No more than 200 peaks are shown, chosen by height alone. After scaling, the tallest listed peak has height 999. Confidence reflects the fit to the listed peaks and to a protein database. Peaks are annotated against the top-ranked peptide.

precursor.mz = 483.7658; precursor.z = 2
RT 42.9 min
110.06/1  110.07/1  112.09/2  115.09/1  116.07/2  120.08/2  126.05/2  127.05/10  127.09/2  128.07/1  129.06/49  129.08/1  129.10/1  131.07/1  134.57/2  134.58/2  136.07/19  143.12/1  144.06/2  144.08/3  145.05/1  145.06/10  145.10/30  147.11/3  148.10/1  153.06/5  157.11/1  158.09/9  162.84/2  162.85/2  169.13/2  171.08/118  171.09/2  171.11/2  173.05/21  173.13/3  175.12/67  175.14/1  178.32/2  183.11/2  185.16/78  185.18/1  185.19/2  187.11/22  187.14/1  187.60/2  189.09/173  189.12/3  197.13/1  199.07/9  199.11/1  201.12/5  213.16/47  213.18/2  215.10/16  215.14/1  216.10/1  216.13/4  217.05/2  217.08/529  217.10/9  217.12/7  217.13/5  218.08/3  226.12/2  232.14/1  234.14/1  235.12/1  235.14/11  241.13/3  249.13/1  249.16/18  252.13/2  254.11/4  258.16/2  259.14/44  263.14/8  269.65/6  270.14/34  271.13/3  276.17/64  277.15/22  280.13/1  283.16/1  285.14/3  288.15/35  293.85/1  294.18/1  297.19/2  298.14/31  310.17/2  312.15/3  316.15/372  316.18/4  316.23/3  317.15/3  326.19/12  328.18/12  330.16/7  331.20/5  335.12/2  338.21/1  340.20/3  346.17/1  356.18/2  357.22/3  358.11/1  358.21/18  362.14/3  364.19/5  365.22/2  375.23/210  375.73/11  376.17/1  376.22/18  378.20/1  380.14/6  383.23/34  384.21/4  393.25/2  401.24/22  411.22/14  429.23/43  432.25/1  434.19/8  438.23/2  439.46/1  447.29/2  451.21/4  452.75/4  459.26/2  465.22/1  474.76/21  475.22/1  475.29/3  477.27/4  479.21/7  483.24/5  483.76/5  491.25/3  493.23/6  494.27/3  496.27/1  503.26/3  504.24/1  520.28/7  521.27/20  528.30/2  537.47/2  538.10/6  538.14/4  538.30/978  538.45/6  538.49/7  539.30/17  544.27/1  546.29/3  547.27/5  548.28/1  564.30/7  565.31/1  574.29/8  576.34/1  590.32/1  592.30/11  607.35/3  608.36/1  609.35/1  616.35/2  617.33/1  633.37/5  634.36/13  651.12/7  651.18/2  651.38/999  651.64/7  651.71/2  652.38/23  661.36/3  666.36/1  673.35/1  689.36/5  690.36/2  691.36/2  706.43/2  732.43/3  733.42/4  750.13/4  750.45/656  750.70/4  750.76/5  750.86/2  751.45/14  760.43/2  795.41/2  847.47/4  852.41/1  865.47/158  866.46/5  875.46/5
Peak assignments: 175.12 y1 +R, 276.17 y2 +T, 375.23 y3 +V, 538.30 y4 +Y, 269.65 y4(2+), 651.38 y5 +L, 326.19 y5(2+), 750.45 y6 +V, 375.73 y6(2+), 865.47 y7 +D, 217.08 b2 +TD, 316.15 b3 +V, 429.23 b4 +L, 592.30 b5 +Y, 691.36 b6 +V, 157.11 y1-H2O, 158.09 y1-NH3, 258.16 y2-H2O, 259.14 y2-NH3, 357.22 y3-H2O, 358.21 y3-NH3, 520.28 y4-H2O, 521.27 y4-NH3, 633.37 y5-H2O, 634.36 y5-NH3, 732.43 y6-H2O, 733.42 y6-NH3, 847.47 y7-H2O, 199.07 b2-H2O, 298.14 b3-H2O, 411.22 b4-H2O, 574.29 b5-H2O, 673.35 b6-H2O, 189.09 a2, 288.15 a3, 401.24 a4, 564.30 a5, 474.76 precursor-H2O(2+), 483.76 precursor(2+), 173.13 VT-CO internal, 183.11 VT-H2O internal, 185.16 VL-CO internal, 187.11 DV-CO internal, 201.12 VT internal, 213.16 VL internal, 215.10 DV internal, 235.14 YV-CO internal, 249.16 LY-CO internal, 263.14 YV internal, 277.15 LY internal, 328.18 DVL internal, 346.17 YVT-H2O internal, 364.19 YVT internal, 376.22 VLY internal, 475.29 VLYV internal, 477.27 LYVT internal, 491.25 DVLY internal, 112.09 immonium R-NH3, 136.07 immonium Y, 317.15 b3 isotope, 539.30 y4 isotope, 652.38 y5 isotope
Likeliest peptide: TDVLYVTR 99%
Modified residues: none | Formula: C43H71N11O14 | Calculated monoisotopic mass: 965.5182 Da | Backbone bonds with an ion: 7 of 7 | Neutral mass: 965.517 Da | Stretches of unproven order: none

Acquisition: The study covers Yarrowia lipolytica and Rhodotorula toruloides. Conditions of this sample: strain: IFO0880; material: cells; method: label-free data-dependent acquisition, Orbitrap Fusion Lumos. The peptides come from proteins digested with trypsin. Fragmentation | HCD.